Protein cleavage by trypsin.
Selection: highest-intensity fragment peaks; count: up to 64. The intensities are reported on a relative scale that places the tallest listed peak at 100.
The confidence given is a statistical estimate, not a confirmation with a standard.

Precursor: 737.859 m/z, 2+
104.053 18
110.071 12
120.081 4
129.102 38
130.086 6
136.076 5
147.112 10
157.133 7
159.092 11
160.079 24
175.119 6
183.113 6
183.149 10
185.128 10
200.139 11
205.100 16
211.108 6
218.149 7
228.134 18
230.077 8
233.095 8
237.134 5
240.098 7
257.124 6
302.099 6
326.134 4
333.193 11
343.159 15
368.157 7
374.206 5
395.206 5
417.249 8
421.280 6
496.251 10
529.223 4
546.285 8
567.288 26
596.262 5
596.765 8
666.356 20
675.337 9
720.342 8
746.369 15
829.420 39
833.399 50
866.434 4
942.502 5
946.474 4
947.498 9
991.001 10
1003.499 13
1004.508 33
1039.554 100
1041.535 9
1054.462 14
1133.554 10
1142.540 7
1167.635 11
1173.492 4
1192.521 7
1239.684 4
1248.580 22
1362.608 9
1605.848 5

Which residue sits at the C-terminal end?
That is lysine (K).

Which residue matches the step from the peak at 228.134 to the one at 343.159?
The gap is 115.025, which matches aspartate (D), residue mass 115.027.

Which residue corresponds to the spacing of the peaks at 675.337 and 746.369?
The spacing of 71.032 matches alanine (A), whose residue mass is 71.037.

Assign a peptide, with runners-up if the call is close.
INDEGLSAEEAQAK - 90%

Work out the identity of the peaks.
147.112,y(1)
218.149,y(2)
417.249,y(4)
546.285,y(5)
675.337,y(6)
746.369,y(7)
833.399,y(8)
946.474,y(9)
1003.499,y(10)
228.134,b(2)
343.159,b(3)
529.223,b(5)
129.102,y(1)-H2O
130.086,y(1)-NH3
211.108,b(2)-NH3
326.134,b(3)-NH3
200.139,a(2)
302.099,int. DEG